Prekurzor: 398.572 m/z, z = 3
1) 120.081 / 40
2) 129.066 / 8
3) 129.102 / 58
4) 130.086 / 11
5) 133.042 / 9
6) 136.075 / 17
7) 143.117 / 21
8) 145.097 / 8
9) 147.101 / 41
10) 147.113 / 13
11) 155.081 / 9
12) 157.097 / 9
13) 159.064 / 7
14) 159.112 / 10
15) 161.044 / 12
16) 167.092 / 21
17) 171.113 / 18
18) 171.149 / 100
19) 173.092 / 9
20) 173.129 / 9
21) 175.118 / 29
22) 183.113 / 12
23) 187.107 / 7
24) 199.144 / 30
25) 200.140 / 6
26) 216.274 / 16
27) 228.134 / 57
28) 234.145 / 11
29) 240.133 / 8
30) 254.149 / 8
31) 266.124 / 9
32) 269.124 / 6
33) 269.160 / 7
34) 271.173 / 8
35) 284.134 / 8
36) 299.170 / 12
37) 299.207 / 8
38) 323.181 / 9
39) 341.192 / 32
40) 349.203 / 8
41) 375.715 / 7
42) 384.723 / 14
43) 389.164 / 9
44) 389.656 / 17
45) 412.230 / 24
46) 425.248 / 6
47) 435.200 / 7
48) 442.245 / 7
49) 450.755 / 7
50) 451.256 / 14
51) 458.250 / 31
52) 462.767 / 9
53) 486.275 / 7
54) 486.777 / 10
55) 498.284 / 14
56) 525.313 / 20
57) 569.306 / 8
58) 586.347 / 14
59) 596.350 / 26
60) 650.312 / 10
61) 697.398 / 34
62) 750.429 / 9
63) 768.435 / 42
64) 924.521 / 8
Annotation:
  147.113 y1 +K
  341.192 y2 +H[Carbamidomethyl]
  412.230 y3 +A
  525.313 y4 +L
  596.350 y5 +A
  697.398 y6 +T
  349.203 y6++
  768.435 y7 +A
  384.723 y7++
  924.521 y9 +GV
  462.767 y9++
  498.284 y10++ +A
  199.144 b2 +VV
  129.102 y1-H2O
  130.086 y1-NH3
  323.181 y2-H2O
  750.429 y7-H2O
  375.715 y7-H2O++
  425.248 y8-H2O++
  171.149 a2
  228.134 int(VAG)
  299.170 int(AGVA)
Peptide candidates:
* VVAGVATALAH[Carbamidomethyl]K: 0.90
Modifications: carbamidomethylation on H11 | Molecular formula: C53H92N16O15 | Theoretical neutral mass: 1192.6928 Da | Intensity explained: 51% | Measured neutral mass: 1192.694 Da | Order taken from the database: G4-V5

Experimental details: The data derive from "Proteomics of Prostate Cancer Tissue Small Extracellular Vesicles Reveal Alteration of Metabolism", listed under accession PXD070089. The sample was obtained from Mus musculus. Recorded for this sample: material: prostate tissue small extracellular vesicles; extract: ultracentrifugation with iodixanol density cushion. Proteins were digested with trypsin. The peptide ions were fragmented by HCD; the mass spectrometer was Q Exactive HF.